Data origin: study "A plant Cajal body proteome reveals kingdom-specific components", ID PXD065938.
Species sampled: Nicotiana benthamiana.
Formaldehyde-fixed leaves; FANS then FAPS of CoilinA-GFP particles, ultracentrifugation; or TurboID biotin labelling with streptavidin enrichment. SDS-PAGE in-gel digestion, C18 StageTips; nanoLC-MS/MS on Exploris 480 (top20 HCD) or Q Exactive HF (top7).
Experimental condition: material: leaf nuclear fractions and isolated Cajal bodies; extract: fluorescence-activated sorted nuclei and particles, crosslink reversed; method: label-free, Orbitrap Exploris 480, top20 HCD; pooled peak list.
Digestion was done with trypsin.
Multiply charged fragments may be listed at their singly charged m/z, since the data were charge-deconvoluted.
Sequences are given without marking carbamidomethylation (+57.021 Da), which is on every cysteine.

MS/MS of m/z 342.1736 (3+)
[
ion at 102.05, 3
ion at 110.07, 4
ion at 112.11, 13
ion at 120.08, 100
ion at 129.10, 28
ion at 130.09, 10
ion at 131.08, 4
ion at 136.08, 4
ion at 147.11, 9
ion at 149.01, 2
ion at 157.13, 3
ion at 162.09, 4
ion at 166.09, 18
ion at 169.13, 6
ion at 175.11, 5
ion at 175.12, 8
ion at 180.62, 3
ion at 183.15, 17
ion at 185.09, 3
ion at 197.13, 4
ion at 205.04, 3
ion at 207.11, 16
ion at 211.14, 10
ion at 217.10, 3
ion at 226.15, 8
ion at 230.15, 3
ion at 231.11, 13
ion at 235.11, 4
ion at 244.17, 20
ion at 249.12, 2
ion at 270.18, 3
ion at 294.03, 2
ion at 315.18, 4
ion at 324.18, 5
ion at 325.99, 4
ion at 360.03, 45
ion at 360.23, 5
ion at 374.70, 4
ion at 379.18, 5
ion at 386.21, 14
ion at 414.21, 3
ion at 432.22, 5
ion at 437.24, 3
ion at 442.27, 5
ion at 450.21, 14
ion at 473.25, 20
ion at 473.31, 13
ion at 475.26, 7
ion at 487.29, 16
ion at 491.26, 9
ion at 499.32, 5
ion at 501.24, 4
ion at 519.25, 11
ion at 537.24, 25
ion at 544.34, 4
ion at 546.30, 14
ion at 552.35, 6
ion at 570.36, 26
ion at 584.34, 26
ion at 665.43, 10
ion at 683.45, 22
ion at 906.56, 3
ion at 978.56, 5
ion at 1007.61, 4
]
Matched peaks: y(1) +K = 147.11, y(3) +GR = 360.23, y(3)(2+) = 180.62, y(4) +D = 475.26, y(5) +A = 546.30, y(6)(2+) +T = 324.18, y(7)(2+) +T = 374.70, y(1)-H2O = 129.10, y(1)-NH3 = 130.09, a(1) = 102.05, a(2) = 249.12, imm F = 120.08
Proposed sequence: EFTTADGRK
Estimated probability: 99%
Mods: none
Formula: C43H69N13O16
Monoisotopic mass: 1023.4985 Da
Mass error: +0.4 ppm
Neutral mass: 1023.499 Da